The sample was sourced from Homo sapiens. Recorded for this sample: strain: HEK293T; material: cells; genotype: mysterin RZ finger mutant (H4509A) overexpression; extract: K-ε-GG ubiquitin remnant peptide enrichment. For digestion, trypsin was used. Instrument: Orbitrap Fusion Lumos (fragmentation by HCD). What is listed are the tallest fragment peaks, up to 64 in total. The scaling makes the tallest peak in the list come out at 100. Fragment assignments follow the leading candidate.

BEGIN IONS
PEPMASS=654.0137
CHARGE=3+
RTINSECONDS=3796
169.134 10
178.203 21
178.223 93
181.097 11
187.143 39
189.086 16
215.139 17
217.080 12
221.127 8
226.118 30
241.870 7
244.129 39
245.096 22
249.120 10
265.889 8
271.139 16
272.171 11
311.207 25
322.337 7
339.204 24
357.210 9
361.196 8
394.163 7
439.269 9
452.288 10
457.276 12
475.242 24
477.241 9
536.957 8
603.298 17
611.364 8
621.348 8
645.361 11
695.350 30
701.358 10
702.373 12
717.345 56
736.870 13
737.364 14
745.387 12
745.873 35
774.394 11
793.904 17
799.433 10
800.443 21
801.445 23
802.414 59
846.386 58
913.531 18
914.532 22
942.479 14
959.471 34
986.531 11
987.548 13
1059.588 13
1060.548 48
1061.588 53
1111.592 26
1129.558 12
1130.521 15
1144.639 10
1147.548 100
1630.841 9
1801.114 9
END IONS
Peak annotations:
187.143 int(TI-CO)
189.086 int(ST)
215.139 int(TI)
226.118 b3-H2O
244.129 b3
339.204 b4-H2O
357.210 b4
361.196 y2
439.269 int(LTK[+114.0429]-H2O)
452.288 b5-H2O
457.276 int(LTK[+114.0429])
475.242 y3
603.298 y4
695.350 y10^2+
717.345 y5
736.870 y11-H2O^2+
737.364 y11-NH3^2+
745.873 y11^2+
793.904 y12-NH3^2+
802.414 y12^2+
846.386 y6
959.471 y7
1130.521 y9-NH3
1147.548 y9
Hits:
#1 AATILTK[+114.0429]STLENQNWR (firm)
Chemical formula: C84H138N26O28 | Calculated mass: 1959.0174 Da | Mass error: +1.0 ppm | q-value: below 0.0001 | From protein: Condensin complex subunit 2 (NCAPH, Q15003) | Position in protein: 489-504 | Residues the ladder does not order: A1-T3, S8-T9, W15-R16